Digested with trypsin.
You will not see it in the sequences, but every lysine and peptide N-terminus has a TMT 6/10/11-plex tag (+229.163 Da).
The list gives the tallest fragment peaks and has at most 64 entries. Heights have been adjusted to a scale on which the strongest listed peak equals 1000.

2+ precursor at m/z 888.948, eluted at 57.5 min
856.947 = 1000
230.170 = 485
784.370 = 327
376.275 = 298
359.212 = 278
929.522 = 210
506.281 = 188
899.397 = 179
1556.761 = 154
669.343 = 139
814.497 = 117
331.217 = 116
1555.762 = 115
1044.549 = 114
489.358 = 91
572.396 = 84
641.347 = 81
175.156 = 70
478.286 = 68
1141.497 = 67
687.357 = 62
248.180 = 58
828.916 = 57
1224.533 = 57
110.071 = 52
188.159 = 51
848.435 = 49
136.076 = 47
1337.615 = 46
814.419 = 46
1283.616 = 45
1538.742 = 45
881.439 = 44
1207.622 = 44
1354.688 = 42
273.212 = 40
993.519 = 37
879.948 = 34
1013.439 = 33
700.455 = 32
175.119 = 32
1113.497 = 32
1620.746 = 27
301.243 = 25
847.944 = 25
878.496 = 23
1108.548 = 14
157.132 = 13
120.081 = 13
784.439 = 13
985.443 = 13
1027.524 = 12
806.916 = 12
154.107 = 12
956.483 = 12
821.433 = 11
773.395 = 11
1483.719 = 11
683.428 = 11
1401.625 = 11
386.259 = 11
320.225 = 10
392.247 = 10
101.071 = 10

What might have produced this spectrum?
EFYN[+0.9840]DNQM[+15.9949]IK, firm, 99%

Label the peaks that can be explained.
y1: 376.28
y2: 489.36
y5: 878.50
y6: 993.52
y7: 1108.55
b1: 359.21
b2: 506.28
b3: 669.34
b4: 784.37
b5: 899.40
b6: 1013.44
b7: 1141.50
b9: 1401.63
y3-CH4SO: 572.40
y4-CH4SO: 700.46
y5-CH4SO: 814.50
y6-CH4SO: 929.52
y7-CH4SO: 1044.55
y9-CH4SO: 1354.69
b8-CH4SO: 1224.53
b9-CH4SO: 1337.62
a1: 331.22
a2: 478.29
a3: 641.35
a6: 985.44
a7: 1113.50
parent-CH4SO++: 856.95
parent-H2O++: 879.95
imm(Q): 101.07
imm(F): 120.08
imm(Y): 136.08
intact tag: 230.17

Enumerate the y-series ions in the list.
y1, y2, y5, y6 and y7.

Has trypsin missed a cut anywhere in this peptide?
Zero missed sites.

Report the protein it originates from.
PHAX domain-containing protein, putative (PF3D7_1021900, Q8IJI4), residues 1704 to 1713.